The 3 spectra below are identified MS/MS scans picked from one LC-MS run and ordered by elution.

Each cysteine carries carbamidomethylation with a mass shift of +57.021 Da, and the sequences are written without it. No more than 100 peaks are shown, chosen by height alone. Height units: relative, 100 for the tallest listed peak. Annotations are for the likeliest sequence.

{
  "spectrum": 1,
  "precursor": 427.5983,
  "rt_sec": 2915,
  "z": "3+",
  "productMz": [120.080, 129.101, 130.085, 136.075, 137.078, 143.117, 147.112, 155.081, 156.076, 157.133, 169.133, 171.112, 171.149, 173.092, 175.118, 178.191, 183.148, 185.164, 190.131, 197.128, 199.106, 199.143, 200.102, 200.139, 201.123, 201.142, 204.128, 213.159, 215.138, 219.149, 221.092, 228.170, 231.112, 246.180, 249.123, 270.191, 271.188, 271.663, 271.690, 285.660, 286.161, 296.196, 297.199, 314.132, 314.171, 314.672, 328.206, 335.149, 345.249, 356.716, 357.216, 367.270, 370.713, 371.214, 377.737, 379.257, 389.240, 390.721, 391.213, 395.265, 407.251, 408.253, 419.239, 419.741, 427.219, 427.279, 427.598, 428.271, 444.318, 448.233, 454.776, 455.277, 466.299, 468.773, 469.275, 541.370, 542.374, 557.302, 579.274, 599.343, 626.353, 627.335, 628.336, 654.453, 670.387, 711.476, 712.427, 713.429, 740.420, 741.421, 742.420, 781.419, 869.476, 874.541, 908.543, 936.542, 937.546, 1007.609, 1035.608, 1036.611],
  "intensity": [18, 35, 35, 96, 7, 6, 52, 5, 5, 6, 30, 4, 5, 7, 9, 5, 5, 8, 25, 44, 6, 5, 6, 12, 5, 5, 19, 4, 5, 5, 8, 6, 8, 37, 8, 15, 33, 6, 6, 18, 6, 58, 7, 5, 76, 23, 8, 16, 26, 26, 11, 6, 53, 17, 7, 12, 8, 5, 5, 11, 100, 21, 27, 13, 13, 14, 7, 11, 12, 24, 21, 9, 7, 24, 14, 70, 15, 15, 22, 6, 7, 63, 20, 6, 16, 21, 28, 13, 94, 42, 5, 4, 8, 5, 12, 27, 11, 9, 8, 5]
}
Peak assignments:
y1 147.112
y2 246.180
y3 345.249
y4 444.318
y5 541.370
y5++ 271.188
y6 654.453
y7 711.476
y8 874.541
b2 270.191
b3 407.251
b3++ 204.128
b4++ 285.660
b5 627.335
b5++ 314.171
b6 740.420
b6++ 370.713
b7++ 419.239
b8 936.542
b8++ 468.773
b9 1035.608
y1-H2O 129.101
y1-NH3 130.085
y2-H2O 228.170
b3-H2O 389.240
a3 379.257
a5 599.343
a6 712.427
a8 908.543
a9 1007.609
prec+++ 427.598
GL-CO internal 143.117
PV-CO internal 169.133
GL internal 171.112
VV-CO internal 171.149
PV internal 197.128
VV internal 199.143
YG internal 221.092
PVV internal 296.196
PVVV internal 395.265
Y immonium 136.075
Y immonium isotope 137.078
y5++ isotope 271.690
b4++ isotope 286.161
PVV internal isotope 297.199
b5++ isotope 314.672
b6++ isotope 371.214
b3 isotope 408.253
b7++ isotope 419.741
b8++ isotope 469.275
y5 isotope 542.374
b5 isotope 628.336
a6 isotope 713.429
b6 isotope 741.421
b6 2nd isotope 742.420
b8 isotope 937.546
b9 isotope 1036.611
Plausible peptides:
* RLHYGLPVVVK (confidence 0.99)
Formula: C61H101N17O13; Theoretical neutral mass: 1279.7765 Da

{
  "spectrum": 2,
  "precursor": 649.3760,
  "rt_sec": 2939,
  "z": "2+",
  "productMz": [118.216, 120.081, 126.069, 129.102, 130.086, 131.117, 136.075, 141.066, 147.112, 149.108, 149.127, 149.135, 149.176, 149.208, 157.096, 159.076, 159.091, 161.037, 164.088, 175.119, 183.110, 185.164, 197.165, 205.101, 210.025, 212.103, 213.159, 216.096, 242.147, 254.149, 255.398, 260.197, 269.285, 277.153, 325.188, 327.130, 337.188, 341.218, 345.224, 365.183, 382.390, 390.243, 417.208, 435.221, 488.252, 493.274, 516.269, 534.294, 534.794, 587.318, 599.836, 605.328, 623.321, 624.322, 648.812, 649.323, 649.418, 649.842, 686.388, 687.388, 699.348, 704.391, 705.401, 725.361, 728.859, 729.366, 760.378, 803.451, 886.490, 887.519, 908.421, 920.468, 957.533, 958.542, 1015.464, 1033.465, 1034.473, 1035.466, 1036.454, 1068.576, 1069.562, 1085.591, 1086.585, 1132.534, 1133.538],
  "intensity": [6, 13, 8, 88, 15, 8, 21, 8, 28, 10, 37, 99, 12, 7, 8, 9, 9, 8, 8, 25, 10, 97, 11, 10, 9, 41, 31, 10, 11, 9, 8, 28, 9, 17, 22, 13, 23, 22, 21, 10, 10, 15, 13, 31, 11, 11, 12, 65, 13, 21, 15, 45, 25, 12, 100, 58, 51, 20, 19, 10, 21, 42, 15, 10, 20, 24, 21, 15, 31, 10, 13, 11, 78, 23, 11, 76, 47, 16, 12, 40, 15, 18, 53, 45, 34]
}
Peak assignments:
y1 147.112
y5 435.221
y6 534.294
y7 605.328
y8 704.391
y9 803.451
y10 886.490
y11 957.533
y12 1085.591
y13++ 599.836
b2 213.159
b3 341.218
y1-H2O 129.102
y1-NH3 130.086
y5-H2O 417.208
y6-H2O 516.269
y7-H2O 587.318
y8-H2O 686.388
y12-NH3 1068.576
a2 185.164
AT[Dehydrated]V internal 254.149
y8-H2O isotope 687.388
y11 isotope 958.542
Plausible peptides:
* VLQAT[Dehydrated]VVAVGSGSK (confidence 0.90)
Formula: C57H100N16O18; Theoretical neutral mass: 1296.7402 Da

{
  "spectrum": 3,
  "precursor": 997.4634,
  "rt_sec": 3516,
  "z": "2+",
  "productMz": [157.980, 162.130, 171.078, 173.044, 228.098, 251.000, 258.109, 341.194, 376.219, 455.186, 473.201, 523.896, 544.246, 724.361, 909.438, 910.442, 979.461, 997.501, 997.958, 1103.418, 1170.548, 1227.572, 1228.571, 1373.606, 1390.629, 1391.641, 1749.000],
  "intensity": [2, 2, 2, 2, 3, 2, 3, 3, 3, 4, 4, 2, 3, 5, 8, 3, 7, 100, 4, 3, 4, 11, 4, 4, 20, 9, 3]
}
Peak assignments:
y4 376.219
y7 724.361
y9 909.438
y11 1170.548
y12 1227.572
y13 1390.629
y13-NH3 1373.606
b2-H2O 171.078
b3-H2O 258.109
b6-H2O 473.201
y9 isotope 910.442
y12 isotope 1228.571
y13 isotope 1391.641
Plausible peptides:
* TSSASGIYGNFGQANYSAAK (confidence 0.90)
Formula: C86H128N24O31; Theoretical neutral mass: 1992.9177 Da

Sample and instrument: Sample species: Homo sapiens. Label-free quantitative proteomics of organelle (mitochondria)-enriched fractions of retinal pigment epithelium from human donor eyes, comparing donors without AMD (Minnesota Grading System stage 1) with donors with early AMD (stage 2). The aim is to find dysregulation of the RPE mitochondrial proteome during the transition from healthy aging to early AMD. Recorded for this sample: material: retinal pigment epithelium, organelle-enriched fraction; clinical group: early AMD (Minnesota Grading System stage 2). The digest was prepared with trypsin. Spectra from Orbitrap Fusion Lumos.